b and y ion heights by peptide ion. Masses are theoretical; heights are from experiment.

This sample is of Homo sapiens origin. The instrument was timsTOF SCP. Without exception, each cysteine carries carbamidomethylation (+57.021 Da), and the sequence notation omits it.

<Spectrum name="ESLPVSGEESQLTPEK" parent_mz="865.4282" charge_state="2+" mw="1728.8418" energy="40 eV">
<masses>330.166 373.208 427.219 474.256 526.287 587.340 670.341 715.398 799.383 802.430 928.426 931.473 1015.458 1117.537 1204.569 1303.638 1400.690</masses>
<heights>45.07 100.00 26.42 71.48 65.82 19.17 30.57 54.39 33.15 42.48 40.94 4.66 33.67 36.79 41.46 22.80 26.42</heights>
<label>"b3" "y3" "b4" "y4" "b5" "y5" "b7" "y6" "b8" "y7" "b9" "y8" "b10" "y10" "y11" "y12" "y13"</label>
</Spectrum>

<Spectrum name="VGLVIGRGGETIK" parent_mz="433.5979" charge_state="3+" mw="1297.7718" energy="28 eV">
<masses>260.197 270.181 465.772 490.287 515.306 571.848 600.359 604.330 817.453 930.537 1029.605</masses>
<heights>26.83 34.20 43.29 19.48 100.00 62.79 36.35 34.20 12.12 13.85 29.00</heights>
<label>"y2" "b3" "y9^2" "y4" "y10^2" "y11^2" "y12^2" "y6" "y8" "y9" "y10"</label>
</Spectrum>

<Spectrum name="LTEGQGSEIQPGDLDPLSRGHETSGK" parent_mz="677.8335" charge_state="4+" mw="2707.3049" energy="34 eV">
<masses>392.214 401.203 584.807 586.283 698.863 756.376 784.887 802.358 833.413 915.442 1018.506 1043.500 1062.022 1568.766</masses>
<heights>68.60 58.40 100.00 51.07 78.12 100.00 14.60 55.47 64.26 31.40 57.67 59.13 8.03 6.57</heights>
<label>"y4" "b4" "y11^2" "b6" "y13^2" "y14^2" "y15^2" "b8" "y16^2" "b9" "y19^2" "b10" "y20^2" "y15"</label>
</Spectrum>

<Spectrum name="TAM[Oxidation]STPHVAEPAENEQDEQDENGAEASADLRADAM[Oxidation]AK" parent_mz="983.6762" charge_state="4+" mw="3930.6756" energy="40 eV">
<masses>365.185 521.237 539.271 618.306 726.825 803.878 841.387 855.375 868.399 891.472 1041.467 1054.464 1111.977 1446.115</masses>
<heights>5.39 56.88 25.76 100.00 5.39 71.24 55.08 27.54 60.50 43.12 13.77 52.69 44.92 53.91</heights>
<label>"y3" "b10^2" "y10^2" "y12^2" "b14^2" "y16^2" "b8" "b16^2" "y17^2" "y8" "b10" "y20^2" "y21^2" "y27^2"</label>
</Spectrum>

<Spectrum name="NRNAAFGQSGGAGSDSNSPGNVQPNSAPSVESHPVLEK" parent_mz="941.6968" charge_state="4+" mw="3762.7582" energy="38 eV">
<masses>366.183 385.194 430.212 456.231 469.751 473.728 502.239 527.268 530.750 562.801 566.268 585.361 611.327 638.295 674.337 690.362 722.420 731.358 739.324 795.910 796.346 839.862 859.417 859.939 909.473 938.494 946.449 973.920 1003.470 1023.455 1043.532 1060.492 1087.048 1087.484 1131.529 1221.647 1317.125</masses>
<heights>67.97 54.25 89.55 66.65 57.52 62.74 87.60 87.60 100.00 94.14 71.24 49.02 88.87 51.61 14.38 46.41 89.55 32.69 79.10 69.29 52.29 84.33 48.36 62.11 60.79 16.99 13.72 52.93 44.43 62.11 39.87 45.75 49.68 6.54 30.71 67.33 43.14</heights>
<label>"b7^2" "b3" "b8^2" "b4" "y8^2" "b9^2" "b10^2" "b5" "b11^2" "y10^2" "b12^2" "y5" "y11^2" "b14^2" "b6" "y13^2" "y6" "b7" "b16^2" "y15^2" "b17^2" "b18^2" "b8" "y16^2" "y17^2" "y8" "b9" "b21^2" "b10" "b22^2" "y20^2" "b11" "y21^2" "b23^2" "b12" "y11" "y26^2"</label>
</Spectrum>

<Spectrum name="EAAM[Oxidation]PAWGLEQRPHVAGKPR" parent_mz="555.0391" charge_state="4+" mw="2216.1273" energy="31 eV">
<masses>272.124 314.200 419.159 457.288 509.307 528.325 573.336 587.249 627.394 637.857 694.399 722.910 815.950 830.350 851.468 861.505 899.995</masses>
<heights>63.18 76.07 36.21 5.52 48.46 58.30 73.63 30.66 76.07 65.04 100.00 58.89 77.93 48.46 54.00 42.94 49.68</heights>
<label>"b3" "y6^2" "b4" "y4" "y9^2" "y5" "y10^2" "b6" "y6" "y11^2" "y12^2" "y13^2" "y14^2" "b8" "y15^2" "y8" "y16^2"</label>
</Spectrum>

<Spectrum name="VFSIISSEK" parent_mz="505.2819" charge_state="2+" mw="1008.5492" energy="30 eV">
<masses>276.155 450.219 563.304 676.388 763.420 910.488</masses>
<heights>91.02 60.01 87.01 85.01 91.02 100.00</heights>
<label>"y2" "y4" "y5" "y6" "y7" "y8"</label>
</Spectrum>

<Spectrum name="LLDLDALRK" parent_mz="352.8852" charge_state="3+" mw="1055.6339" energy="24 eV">
<masses>342.202 358.227 416.298 487.335 602.362 715.446 830.473</masses>
<heights>82.37 90.77 66.41 60.50 100.00 76.46 45.39</heights>
<label>"b3" "y6^2" "y3" "y4" "y5" "y6" "y7"</label>
</Spectrum>

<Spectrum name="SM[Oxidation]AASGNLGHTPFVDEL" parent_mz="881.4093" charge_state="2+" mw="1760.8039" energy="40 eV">
<masses>235.075 306.112 376.171 377.149 464.181 475.240 635.245 719.361 748.329 820.409 942.410 957.468 1014.489 1043.458 1287.579 1298.638 1386.647 1456.707</masses>
<heights>41.63 85.94 47.02 45.95 27.56 46.48 42.16 100.00 56.74 69.73 45.41 45.95 37.30 51.90 37.84 45.95 34.59 17.30</heights>
<label>"b2" "b3" "y3" "b4" "b5" "y4" "b7" "y6" "b8" "y7" "b10" "y8" "y9" "b11" "b13" "y12" "b14" "y14"</label>
</Spectrum>

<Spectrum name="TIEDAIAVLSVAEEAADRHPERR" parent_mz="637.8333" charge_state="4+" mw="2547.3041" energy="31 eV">
<masses>279.161 331.220 344.182 425.741 459.209 530.246 554.292 643.330 683.335 694.374 714.367 718.853 768.387 811.903 813.435 868.445 917.980 953.498 1045.559</masses>
<heights>94.68 56.79 50.88 73.97 75.73 59.18 60.35 60.35 44.38 55.62 35.50 60.35 52.69 54.44 17.75 76.32 65.09 100.00 70.41</heights>
<label>"y4^2" "y2" "b3" "y6^2" "b4" "b5" "y9^2" "b6" "y11^2" "y5" "b7" "y12^2" "y13^2" "y14^2" "b8" "y15^2" "y16^2" "y17^2" "y19^2"</label>
</Spectrum>

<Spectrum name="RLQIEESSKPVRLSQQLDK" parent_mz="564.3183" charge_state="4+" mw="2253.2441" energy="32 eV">
<masses>256.171 262.140 375.224 398.251 503.282 511.335 543.817 592.343 631.341 640.378 656.391 699.907 712.404 718.373 743.423 769.420 807.944 812.462 831.457 856.452 872.465 876.492 940.521 943.484 1071.579 1168.632 1183.679</masses>
<heights>26.42 36.50 23.74 100.00 40.36 63.53 43.33 55.47 30.27 45.70 34.72 49.27 28.78 23.44 34.13 37.70 31.15 20.78 22.85 40.36 41.55 26.42 9.79 21.67 27.00 15.43 43.33</heights>
<label>"b4^2" "y2" "y3" "b3" "y4" "b4" "y9^2" "y10^2" "y5" "b5" "y11^2" "y12^2" "b12^2" "y6" "y13^2" "b6" "y14^2" "b14^2" "y7" "b7" "y15^2" "b15^2" "b16^2" "b8" "b9" "b10" "y10"</label>
</Spectrum>

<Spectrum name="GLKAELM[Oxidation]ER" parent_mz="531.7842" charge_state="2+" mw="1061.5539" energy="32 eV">
<masses>304.162 370.245 564.281 693.324 764.361 892.456</masses>
<heights>52.59 45.46 56.49 59.72 100.00 18.18</heights>
<label>"y2" "b4" "y4" "y5" "y6" "y7"</label>
</Spectrum>